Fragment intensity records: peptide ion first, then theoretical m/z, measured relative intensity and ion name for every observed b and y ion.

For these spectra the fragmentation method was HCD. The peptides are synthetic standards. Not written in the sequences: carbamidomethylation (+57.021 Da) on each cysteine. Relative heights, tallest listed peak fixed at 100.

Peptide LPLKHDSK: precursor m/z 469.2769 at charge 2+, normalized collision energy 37
147.113 <40.0%> = y1+
211.144 <50.0%> = b2+
234.145 <100.0%> = y2+
307.666 <3.0%> = y5++
324.228 <5.0%> = b3+
349.172 <24.0%> = y3+
364.208 <6.0%> = y6++
412.735 <99.0%> = y7++
452.323 <6.0%> = b4+
486.231 <95.0%> = y4+
614.326 <75.0%> = y5+
704.409 <12.0%> = b6+
727.410 <65.0%> = y6+
791.441 <3.0%> = b7+
824.462 <44.0%> = y7+

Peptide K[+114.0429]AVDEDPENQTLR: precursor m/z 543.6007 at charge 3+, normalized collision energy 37
175.119 <46.0%> = y1+
288.203 <14.0%> = y2+
314.182 <25.0%> = b2+
389.251 <35.0%> = y3+
413.251 <39.0%> = b3+
429.227 <16.0%> = y7++
517.309 <31.0%> = y4+
528.278 <22.0%> = b4+
631.352 <100.0%> = y5+
657.320 <19.0%> = b5+
658.310 <14.0%> = y11++
760.395 <38.0%> = y6+
772.347 <61.0%> = b6+
857.448 <25.0%> = y7+

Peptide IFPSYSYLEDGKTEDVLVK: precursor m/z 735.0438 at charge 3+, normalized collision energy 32
147.113 <84.4%> = y1+
246.181 <60.4%> = y2+
261.160 <59.4%> = b2+
359.265 <25.0%> = y3+
458.334 <39.6%> = y4+
494.787 <13.5%> = y9++
573.361 <16.7%> = y5+
616.822 <8.3%> = y11++
673.364 <13.5%> = y12++
702.403 <19.8%> = y6+
754.896 <31.2%> = y13++
798.412 <59.4%> = y14++
803.451 <49.0%> = y7+
858.403 <11.5%> = b7+
879.943 <46.9%> = y15++
923.459 <68.8%> = y16++
971.986 <100.0%> = y17++
979.475 <6.2%> = b17++
988.567 <50.0%> = y9+
1045.520 <8.3%> = y18++
1103.594 <43.8%> = y10+
1232.637 <56.2%> = y11+
1345.721 <36.5%> = y12+
1508.784 <17.7%> = y13+
1595.816 <18.8%> = y14+

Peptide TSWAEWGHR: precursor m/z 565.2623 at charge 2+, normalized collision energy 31
175.119 <21.0%> = y1+
189.087 <14.0%> = b2+
312.178 <5.0%> = y2+
342.664 <1.0%> = y5++
369.199 <29.0%> = y3+
375.166 <8.0%> = b3+
378.183 <2.0%> = y6++
446.203 <5.0%> = b4+
471.222 <25.0%> = y7++
514.738 <11.0%> = y8++
555.279 <57.0%> = y4+
575.246 <3.0%> = b5+
684.321 <61.0%> = y5+
755.358 <100.0%> = y6+
941.438 <42.0%> = y7+
1028.470 <6.0%> = y8+

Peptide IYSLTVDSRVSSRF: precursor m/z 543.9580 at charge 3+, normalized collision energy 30
277.155 <8.0%> = b2+
364.187 <2.0%> = b3+
419.730 <16.0%> = y7++
477.244 <1.0%> = y8++
526.778 <5.0%> = y9++
577.302 <12.0%> = y10++
595.320 <1.0%> = y5+
633.844 <10.0%> = y11++
677.360 <100.0%> = y12++
758.891 <32.0%> = y13++